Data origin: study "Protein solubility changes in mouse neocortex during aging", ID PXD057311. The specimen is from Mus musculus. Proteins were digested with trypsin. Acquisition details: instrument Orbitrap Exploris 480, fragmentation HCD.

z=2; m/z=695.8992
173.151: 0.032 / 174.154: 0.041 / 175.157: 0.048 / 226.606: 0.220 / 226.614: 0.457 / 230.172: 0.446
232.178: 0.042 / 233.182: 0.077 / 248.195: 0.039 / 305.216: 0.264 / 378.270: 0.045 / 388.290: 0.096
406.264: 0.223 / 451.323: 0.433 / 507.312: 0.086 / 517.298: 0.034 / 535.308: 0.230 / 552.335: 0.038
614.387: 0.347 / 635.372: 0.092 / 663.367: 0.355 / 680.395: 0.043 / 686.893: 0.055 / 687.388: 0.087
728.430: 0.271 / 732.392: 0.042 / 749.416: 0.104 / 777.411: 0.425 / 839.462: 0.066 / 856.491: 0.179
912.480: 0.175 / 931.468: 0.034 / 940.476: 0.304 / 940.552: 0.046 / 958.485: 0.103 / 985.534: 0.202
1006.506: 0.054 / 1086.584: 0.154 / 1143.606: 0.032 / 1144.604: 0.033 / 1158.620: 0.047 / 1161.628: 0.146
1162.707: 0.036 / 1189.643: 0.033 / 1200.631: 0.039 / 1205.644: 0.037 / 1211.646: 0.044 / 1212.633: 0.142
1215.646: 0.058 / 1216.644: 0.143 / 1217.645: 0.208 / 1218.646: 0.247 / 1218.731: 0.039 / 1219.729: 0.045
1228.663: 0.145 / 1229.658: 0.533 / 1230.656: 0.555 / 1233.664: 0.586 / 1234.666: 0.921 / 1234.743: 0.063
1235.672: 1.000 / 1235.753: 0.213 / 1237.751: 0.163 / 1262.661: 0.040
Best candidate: [TMTpro]-TAYANDK[TMTpro] 0.65
Annotated peaks: y1 = 451.323, y3-NH3 = 663.367, b6 = 940.476, cleaved tag = 305.216, b1 = 406.264, y6 = 985.534, a6 = 912.480, parent-NH3++ = 687.388, parent-H2O++ = 686.893, a1 = 378.270, y3 = 680.395